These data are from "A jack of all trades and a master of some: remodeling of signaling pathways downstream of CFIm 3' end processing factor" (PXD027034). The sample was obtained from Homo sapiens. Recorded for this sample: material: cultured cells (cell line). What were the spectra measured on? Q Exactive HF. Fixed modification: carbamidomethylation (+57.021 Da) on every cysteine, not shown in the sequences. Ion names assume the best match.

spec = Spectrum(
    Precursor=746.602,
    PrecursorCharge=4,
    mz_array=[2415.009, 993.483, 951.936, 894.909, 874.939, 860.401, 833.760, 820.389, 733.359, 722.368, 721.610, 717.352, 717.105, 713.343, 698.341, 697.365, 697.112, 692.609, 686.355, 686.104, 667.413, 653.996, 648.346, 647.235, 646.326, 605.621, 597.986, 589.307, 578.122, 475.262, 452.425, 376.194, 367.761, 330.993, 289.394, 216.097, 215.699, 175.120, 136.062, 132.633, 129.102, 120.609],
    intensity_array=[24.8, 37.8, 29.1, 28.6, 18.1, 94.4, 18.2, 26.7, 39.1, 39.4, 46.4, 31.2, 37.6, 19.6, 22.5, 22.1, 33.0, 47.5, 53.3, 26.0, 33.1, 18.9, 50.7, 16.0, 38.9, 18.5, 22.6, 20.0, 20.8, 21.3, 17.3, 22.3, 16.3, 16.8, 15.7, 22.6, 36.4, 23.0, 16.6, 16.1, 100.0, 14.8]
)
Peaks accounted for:
mz,ion
175.120,y1+ +R
376.194,y3+ +SN
475.262,y4+ +V
589.307,y5+ +N
646.326,y6+ +G
733.359,y7+ +S
820.389,y8+ +S
860.401,y16++
129.102,b2++ +KK
667.413,b6+
894.909,y17-H3PO4++
951.936,y18-H3PO4++
Interpretation: KKEPAITSQNS(+79.97)PEAREESTSSGNVSNR [0.95]
PTMs: phosphorylation on S11
Molecular formula: C116H196N39O51P
Intensity explained: 37%
Protein match: Transcription elongation factor A protein 1 (TCEA1, P23193)
Protein's organism: Homo sapiens
Precursor neutral mass: 2982.379 Da
Order not shown by the fragments: E3-I6, T7-S11, P12-T19, S25-N26